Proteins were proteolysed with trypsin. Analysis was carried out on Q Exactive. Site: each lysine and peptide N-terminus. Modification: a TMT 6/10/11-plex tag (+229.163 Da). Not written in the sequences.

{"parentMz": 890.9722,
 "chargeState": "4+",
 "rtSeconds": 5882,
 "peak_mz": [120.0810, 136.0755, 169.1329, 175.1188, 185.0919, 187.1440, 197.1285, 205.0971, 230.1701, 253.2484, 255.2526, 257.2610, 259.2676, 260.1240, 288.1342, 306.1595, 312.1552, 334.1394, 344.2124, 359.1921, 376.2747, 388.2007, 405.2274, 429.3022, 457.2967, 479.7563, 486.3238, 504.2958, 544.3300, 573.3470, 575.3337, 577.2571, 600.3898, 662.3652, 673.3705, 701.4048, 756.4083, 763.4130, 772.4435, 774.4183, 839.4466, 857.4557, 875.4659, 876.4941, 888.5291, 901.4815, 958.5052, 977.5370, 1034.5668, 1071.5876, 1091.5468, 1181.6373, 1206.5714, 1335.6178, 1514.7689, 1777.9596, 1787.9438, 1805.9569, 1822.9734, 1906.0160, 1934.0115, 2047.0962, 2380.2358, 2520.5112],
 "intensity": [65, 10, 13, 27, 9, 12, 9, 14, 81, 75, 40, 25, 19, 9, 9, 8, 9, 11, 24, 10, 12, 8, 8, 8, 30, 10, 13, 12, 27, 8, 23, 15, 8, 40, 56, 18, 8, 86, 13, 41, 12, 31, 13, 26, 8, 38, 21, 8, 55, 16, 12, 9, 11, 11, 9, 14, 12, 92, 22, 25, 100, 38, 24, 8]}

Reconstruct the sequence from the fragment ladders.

Converting the precursor at m/z 890.9722 (4+) to neutral mass gives 3559.860 Da.

y ions read from the C-terminal end; the starting point is water plus a proton (19.018):
y1 175.1188: +156.1010 = R
y2 306.1595: +131.0407 = M
y3 405.2274: +99.0679 = V
y4 504.2958: +99.0684 = V
y5 575.3337: +71.0379 = A
y6 662.3652: +87.0315 = S
y7 763.4130: +101.0478 = T
y8 876.4941: +113.0811 = L/I
y9 977.5370: +101.0429 = T
y10 1034.5668: +57.0298 = G
y11 1181.6373: +147.0705 = F
y(n) 1514.7689: +333.1316 = a gap (could be F + W, or M(+15.99) + W, in either order)
Intact peptide (MH+) less the final y ion: 2046.10 = unidentified residues

Stepping through the b ions from the N-terminus, beginning from a proton (1.007):
b1 344.2124: +343.2051 = N with the terminal +229.16
b2 457.2967: +113.0843 = L/I
b3 544.3300: +87.0333 = S
b4 673.3705: +129.0405 = E
b5 774.4183: +101.0478 = T
b6 875.4659: +101.0476 = T
b8 1091.5468: +216.0809 = a gap (could be C + L/I, or D + T, or E + S, in either order)
b9 1206.5714: +115.0246 = D
b10 1335.6178: +129.0464 = E
b12 1805.9569: +470.3391 = a gap (could be K(+229.16) + L/I, in either order)
b13 1934.0115: +128.0546 = Q
b14 2047.0962: +113.0847 = L/I
b(n) 2380.2358: +333.1396 = a gap (could be F + W, in either order)

These steps get as far as NLSETT<gap 216.0809>DE<gap 470.3391>QL<gap 333.1396>FGTLTSAVVMR, leaving the gaps open. L stands for leucine or isoleucine, which have the same mass.

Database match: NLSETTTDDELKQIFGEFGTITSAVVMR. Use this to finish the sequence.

216.0809 Da is TD, whose residues add up to 216.075.
470.3391 Da is LK[+229.1629], whose residues add up to 470.342.
333.1396 Da is FGE, whose residues add up to 333.132.
Its calculated mass is 3559.849 Da, and the precursor gives 3559.860.

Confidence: secure
Peaks accounted for: 120.0810: F immonium, 175.1188: y1, 205.0971: internal FG, 230.1701: tag ion, 260.1240: internal TSA, 306.1595: y2, 334.1394: internal FGE, 344.2124: b1, 359.1921: internal TSAV, 388.2007: y3-NH3, 405.2274: y3, 429.3022: a2, 457.2967: b2, 486.3238: internal KQ, 504.2958: y4, 544.3300: b3, 575.3337: y5, 600.3898: internal ELK, 662.3652: y6, 673.3705: b4, 756.4083: b5-H2O, 763.4130: y7, 774.4183: b5, 857.4557: b6-H2O, 875.4659: b6, 876.4941: y8, 958.5052: b7-H2O, 977.5370: y9, 1034.5668: y10, 1091.5468: b8, 1181.6373: y11, 1206.5714: b9, 1335.6178: b10, 1514.7689: y14, 1777.9596: a12, 1787.9438: b12-H2O, 1805.9569: b12, 1906.0160: a13, 1934.0115: b13, 2047.0962: b14, 2380.2358: b17